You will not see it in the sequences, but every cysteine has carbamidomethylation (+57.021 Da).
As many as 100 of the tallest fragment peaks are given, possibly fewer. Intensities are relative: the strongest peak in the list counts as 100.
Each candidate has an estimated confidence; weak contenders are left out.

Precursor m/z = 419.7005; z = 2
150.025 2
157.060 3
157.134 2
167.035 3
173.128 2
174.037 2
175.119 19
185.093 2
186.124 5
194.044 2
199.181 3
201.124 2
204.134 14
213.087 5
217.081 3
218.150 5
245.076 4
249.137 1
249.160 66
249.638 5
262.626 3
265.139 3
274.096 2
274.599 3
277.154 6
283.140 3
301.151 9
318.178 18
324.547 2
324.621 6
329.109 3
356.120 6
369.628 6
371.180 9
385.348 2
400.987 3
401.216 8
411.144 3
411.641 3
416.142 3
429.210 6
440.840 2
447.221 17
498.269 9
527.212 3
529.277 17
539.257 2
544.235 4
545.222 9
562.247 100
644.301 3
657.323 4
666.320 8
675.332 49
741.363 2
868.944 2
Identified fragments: y2-18 at 186.124, y2 at 204.134, DE-28 internal at 217.081, DE internal at 245.076, a2 at 249.160, b2 at 277.154, y3-17 at 301.151, y3 at 318.178, DENG internal at 416.142, y4-18 at 429.210, y4 at 447.221, y5-18 at 544.235, y5-17 at 545.222, y5 at 562.247, y6-18 at 657.323, y6 at 675.332
Plausible peptides:
- YLDENGK (prob. 99%)
PTMs: none; Chemical formula: C36H55N9O14; Precursor error: -0.5 ppm; Explained intensity: 65%; Cleavages seen: 5 of 6; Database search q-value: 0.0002; Residues whose order the peaks leave open: G6-K7

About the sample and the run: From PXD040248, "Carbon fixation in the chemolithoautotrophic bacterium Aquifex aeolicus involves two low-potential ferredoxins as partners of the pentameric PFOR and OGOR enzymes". Sample organism: Aquifex aeolicus. Experimental condition: strain: VF5; material: cells; medium: SME mineral medium with H2/CO2 and thiosulfate; time: late exponential phase; extract: soluble fraction. The proteins underwent trypsin digestion. How were the spectra acquired? On Q Exactive, using HCD.